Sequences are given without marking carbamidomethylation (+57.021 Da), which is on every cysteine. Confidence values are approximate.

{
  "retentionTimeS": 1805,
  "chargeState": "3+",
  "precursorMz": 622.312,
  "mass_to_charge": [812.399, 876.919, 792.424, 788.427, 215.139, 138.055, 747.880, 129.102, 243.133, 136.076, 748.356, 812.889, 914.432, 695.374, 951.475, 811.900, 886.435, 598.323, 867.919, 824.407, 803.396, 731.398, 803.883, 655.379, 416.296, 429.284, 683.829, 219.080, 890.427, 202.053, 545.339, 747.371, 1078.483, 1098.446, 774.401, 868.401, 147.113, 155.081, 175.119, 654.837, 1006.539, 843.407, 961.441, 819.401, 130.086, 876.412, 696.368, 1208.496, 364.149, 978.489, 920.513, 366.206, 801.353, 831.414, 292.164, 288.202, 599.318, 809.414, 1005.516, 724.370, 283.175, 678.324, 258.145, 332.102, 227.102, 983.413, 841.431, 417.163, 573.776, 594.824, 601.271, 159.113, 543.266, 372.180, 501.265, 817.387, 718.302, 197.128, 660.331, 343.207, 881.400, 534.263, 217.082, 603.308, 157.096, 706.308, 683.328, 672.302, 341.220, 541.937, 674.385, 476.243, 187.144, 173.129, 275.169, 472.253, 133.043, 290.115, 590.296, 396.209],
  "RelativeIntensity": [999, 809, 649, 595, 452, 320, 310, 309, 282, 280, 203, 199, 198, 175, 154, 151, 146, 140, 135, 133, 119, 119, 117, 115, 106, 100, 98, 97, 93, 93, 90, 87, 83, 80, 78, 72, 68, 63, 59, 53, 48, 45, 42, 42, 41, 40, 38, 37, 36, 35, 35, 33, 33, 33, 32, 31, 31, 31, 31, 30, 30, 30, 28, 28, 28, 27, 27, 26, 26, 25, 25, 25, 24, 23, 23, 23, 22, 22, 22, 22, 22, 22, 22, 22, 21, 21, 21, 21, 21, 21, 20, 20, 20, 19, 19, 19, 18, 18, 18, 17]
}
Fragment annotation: {"y1": 147.113, "y3": 416.296, "y4": 545.339, "y5": 674.385, "y6": 731.398, "y6++": 366.206, "y7": 788.427, "y8": 951.475, "y8++": 476.243, "y12++": 747.371, "y13++": 811.900, "y14++": 876.412, "b2": 243.133, "b3": 372.180, "b6": 843.407, "b7": 914.432, "y1-H2O": 129.102, "y1-NH3": 130.086, "y9-NH3": 1005.516, "y13-NH3++": 803.396, "y14-NH3++": 867.919, "a2": 215.139, "a7": 886.435, "internal EAY": 364.149, "internal WREA": 543.266, "internal EEWR": 601.271, "imm Y": 136.076}
Ranking:
  LEEWREAYGGEELRK | confident, 99%
Matched intensity: 36%
Backbone bonds with an ion: 11 of 14
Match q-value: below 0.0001
Protein match: methionine--tRNA ligase (SMACR_05195, A0A8S8ZUZ7)
Position in protein: 597-611
Observed mass: 1863.914 Da
Order not shown by the fragments: W4-E6, L13-R14

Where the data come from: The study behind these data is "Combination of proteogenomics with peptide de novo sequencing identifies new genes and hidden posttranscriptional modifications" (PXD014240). Sample: Sordaria macrospora. The enzyme used for digestion was trypsin.